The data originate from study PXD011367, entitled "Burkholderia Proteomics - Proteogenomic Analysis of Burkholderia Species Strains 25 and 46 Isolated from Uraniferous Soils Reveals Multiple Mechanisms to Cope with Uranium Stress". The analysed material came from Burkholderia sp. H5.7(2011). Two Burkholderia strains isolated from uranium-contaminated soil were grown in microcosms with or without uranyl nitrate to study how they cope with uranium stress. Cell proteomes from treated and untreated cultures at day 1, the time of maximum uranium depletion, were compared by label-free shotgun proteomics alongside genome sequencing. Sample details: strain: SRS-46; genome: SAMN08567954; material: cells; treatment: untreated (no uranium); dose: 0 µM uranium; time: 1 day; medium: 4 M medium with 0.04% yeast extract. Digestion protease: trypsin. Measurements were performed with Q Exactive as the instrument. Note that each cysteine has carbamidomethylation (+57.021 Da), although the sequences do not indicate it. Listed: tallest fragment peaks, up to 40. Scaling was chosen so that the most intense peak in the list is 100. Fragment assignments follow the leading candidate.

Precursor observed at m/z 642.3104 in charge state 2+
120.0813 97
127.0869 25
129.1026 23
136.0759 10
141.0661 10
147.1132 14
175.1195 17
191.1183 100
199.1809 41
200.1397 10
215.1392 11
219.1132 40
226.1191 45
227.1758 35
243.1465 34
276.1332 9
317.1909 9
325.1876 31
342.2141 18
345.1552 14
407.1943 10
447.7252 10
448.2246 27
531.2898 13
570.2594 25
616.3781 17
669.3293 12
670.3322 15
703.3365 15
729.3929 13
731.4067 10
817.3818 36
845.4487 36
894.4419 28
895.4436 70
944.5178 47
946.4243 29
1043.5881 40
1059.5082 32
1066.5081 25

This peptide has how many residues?
11 residues in total.

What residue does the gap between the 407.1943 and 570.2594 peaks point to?
The distance between the peaks is 163.0651, which fits the residue mass of tyrosine (Y), 163.0633.

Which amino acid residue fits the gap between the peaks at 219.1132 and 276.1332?
A difference of 57.0200 is observed; it matches glycine (G), residue mass 57.0215.

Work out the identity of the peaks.
147.11 y1, 407.19 y3, 570.26 y4, 669.33 y5, 894.44 y7, 447.73 y7^2, 219.11 b2, 276.13 b3, 129.10 y1-H2O, 191.12 a2, 325.19 internal PQV, 120.08 imm. F, 136.08 imm. Y

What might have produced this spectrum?
- AFGNPQVYMEK, probability 0.99